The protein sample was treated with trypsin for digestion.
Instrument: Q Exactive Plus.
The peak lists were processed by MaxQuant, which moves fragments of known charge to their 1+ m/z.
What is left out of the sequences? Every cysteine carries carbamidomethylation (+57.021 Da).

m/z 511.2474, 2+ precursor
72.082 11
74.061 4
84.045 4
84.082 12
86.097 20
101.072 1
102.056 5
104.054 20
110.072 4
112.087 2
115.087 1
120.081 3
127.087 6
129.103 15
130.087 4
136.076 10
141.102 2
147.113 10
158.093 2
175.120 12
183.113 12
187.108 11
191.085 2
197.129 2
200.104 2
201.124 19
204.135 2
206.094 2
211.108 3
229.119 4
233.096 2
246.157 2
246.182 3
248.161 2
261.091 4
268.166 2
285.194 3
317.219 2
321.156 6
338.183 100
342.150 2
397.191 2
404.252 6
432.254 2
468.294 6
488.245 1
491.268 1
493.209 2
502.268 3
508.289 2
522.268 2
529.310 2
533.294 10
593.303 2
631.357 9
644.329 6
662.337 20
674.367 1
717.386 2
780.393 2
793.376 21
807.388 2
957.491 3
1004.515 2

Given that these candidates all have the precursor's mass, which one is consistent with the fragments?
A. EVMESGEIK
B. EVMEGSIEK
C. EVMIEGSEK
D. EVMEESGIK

Best fit: D
b and y ions matched: 6 for A, 6 for B, 5 for C and 8 for D.

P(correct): 99%
Identified fragments:
  72.082 imm. V
  84.045 imm. E-H2O
  84.082 imm. K-NH3
  86.097 imm. L/I
  102.056 a1
  104.054 imm. M
  129.103 y1-H2O
  130.087 y1-NH3
  147.113 y1
  201.124 a2
  211.108 b2-H2O
  229.119 b2
  317.219 y3
  342.150 b3-H2O
  397.191 y7++
  404.252 y4
  533.294 y5
  644.329 y6-H2O
  662.337 y6
  793.376 y7